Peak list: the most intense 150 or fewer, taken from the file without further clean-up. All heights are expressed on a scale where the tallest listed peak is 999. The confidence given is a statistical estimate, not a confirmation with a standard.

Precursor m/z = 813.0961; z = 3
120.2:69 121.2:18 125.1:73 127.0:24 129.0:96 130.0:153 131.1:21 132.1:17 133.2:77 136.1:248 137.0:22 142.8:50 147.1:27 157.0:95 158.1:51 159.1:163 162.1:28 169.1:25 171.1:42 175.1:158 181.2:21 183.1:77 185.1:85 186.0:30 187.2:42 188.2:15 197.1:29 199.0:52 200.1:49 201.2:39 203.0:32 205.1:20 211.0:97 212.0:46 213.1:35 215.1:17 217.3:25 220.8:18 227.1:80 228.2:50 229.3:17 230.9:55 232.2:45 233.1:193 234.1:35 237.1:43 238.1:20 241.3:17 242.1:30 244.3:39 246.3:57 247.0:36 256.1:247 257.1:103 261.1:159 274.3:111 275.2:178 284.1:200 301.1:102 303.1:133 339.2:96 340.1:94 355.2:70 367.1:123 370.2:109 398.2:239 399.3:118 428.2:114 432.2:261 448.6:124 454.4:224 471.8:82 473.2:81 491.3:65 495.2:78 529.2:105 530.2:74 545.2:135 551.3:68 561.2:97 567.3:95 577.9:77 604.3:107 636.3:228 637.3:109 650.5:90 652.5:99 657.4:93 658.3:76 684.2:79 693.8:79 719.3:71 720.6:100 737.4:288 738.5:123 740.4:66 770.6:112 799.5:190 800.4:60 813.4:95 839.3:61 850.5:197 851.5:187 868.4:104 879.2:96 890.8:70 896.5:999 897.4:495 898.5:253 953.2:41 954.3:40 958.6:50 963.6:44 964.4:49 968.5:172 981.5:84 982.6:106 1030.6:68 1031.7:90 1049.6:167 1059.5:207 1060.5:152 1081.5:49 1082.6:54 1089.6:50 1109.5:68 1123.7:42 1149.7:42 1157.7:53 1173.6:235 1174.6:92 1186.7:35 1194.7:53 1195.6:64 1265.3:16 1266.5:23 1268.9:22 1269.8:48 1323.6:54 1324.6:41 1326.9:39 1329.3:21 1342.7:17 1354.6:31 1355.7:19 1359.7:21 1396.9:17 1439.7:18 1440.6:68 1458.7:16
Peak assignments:
175.1: y1
246.3: y2
473.2: y4
636.3: y5
799.5: y6
896.5: y7
1059.5: y8
1173.6: y9
1359.7: y10
185.1: b2
355.2: b4
454.4: b5
567.3: b6
737.4: b8
850.5: b9
981.5: b10
491.3: b10++
963.6: b10-H2O
157.0: a2 or y1-H2O
136.1: imm(Y)
159.1: imm(W)
637.3: y5 iso1
738.5: b8 iso1
800.4: y6 iso1
897.4: y7 iso1
1060.5: y8 iso1
1174.6: y9 iso1
Peptide call: SPIGVLLGIMPWNYPYYQVAR
Confidence in the match: 0.99
Elemental formula: C117H173N27O28S
Precursor mass error: +0.0 ppm
Matched intensity: 35%
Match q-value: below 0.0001

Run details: Sample from Mycolicibacterium smegmatis. Sample details: material: whole cells; medium: Middlebrook 7H9; time: mid-exponential phase (OD600 0.8); genotype: nagA deletion mutant. Proteolysis was carried out with trypsin. Which instrument? Orbitrap Fusion. Low-resolution MS/MS; allow 0.5 m/z on fragment masses.